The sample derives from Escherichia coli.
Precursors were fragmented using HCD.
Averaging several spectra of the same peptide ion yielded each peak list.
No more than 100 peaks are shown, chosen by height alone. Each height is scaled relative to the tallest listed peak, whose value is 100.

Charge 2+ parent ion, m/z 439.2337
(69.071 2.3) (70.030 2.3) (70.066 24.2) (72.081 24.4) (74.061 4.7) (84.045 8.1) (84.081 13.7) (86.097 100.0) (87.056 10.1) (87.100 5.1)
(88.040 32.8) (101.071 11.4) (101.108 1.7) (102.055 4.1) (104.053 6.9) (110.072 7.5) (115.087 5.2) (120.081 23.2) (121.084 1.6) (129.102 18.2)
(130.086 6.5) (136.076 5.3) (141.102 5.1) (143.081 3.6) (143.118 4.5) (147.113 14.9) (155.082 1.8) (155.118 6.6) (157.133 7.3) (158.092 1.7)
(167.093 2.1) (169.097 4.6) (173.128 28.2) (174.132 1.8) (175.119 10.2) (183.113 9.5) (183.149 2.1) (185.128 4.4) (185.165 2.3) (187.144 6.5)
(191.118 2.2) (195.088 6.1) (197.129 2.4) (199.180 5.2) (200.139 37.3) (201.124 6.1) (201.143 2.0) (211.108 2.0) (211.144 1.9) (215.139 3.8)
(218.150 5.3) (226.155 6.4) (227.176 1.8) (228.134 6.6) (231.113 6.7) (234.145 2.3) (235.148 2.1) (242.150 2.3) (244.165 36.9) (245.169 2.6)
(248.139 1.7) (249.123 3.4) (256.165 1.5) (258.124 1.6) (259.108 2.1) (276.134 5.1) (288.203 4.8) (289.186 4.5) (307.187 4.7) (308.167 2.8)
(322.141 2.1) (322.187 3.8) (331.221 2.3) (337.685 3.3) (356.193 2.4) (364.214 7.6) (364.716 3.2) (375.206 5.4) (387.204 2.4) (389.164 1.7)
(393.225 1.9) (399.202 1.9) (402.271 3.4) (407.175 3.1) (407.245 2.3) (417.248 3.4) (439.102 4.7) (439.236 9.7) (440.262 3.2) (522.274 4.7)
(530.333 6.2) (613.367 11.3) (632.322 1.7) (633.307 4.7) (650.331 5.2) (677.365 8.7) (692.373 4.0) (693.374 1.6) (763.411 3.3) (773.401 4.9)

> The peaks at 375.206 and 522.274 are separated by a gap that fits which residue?
The separation is 147.068, consistent with phenylalanine (F) at residue mass 147.068.

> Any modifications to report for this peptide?
None to report.

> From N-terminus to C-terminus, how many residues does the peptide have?
It contains 7 residues.

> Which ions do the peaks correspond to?
immonium P	70.07
immonium Q-NH3	84.05
immonium K-NH3	84.08
immonium L/I	86.10
a1	87.06
immonium L/I M+1	87.10
immonium Q	101.07
immonium K	101.11
immonium M	104.05
immonium F	120.08
immonium F M+1	121.08
y1-H2O	129.10
y1-NH3	130.09
y1	147.11
a2	200.14
a2 M+1	201.14
b2-NH3	211.11
y2-H2O	226.16
b2	228.13
int. LQ	242.15
y2	244.17
y2 M+1	245.17
int. QF-CO	248.14
int. QF	276.13
b3	356.19
y3	375.21
int. QFM	407.18
precursor^2	439.24
y4	522.27
y5-NH3	633.31
y5	650.33
y6	763.41

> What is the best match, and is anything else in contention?
NLQFMPK
ID confidence: high, 99%

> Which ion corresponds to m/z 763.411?
m/z 763.411 is y6: the last 6 residues (LQFMPK), charge 1+.

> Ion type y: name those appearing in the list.
y1, y2, y3, y4, y5 and y6.